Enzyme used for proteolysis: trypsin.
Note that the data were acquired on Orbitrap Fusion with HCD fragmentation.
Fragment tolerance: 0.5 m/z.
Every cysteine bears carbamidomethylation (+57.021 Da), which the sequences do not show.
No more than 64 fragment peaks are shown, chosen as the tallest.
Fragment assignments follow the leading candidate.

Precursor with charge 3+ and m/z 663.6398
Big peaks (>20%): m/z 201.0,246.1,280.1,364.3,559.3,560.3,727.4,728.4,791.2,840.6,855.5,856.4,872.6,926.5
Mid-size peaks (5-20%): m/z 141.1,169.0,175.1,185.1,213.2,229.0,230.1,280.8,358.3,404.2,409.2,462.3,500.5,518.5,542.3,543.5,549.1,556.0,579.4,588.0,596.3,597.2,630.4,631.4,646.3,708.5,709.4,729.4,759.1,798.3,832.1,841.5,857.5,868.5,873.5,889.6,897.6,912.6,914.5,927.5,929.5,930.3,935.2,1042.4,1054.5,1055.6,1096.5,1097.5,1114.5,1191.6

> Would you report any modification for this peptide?
Affirmative: oxidation on M4.

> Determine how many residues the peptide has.
Peptide length = 18 residues.

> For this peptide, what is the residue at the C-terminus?
Arginine, i.e. R.

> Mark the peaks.
175.1 -> y1, 229.0 -> b2-NH3, 246.1 -> b2, 280.1 -> y5²⁺, 364.3 -> y7²⁺, 409.2 -> b3, 462.3 -> y4, 542.3 -> y5-NH3, 559.3 -> y5, 560.3 -> y5 M+1, 596.3 -> y12²⁺ or b10²⁺, 630.4 -> y6, 708.5 -> y14-H2O²⁺, 709.4 -> y7-H2O, 727.4 -> y7, 728.4 -> y7 M+1, 791.2 -> y15²⁺, 798.3 -> y8 or b6, 855.5 -> y9, 856.4 -> y9 M+1, 872.6 -> y16²⁺, 926.5 -> y10, 927.5 -> y10 M+1, 929.5 -> y17²⁺, 1054.5 -> y11, 1055.6 -> y11 M+1, 1191.6 -> y12

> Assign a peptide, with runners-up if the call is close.
1) MNYM[+15.9949]QNHQAGAPAPSLSR	almost certain

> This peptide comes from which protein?
Chromodomain-helicase-DNA-binding protein 8 (CHD8, Q9HCK8), residues 1962 to 1979.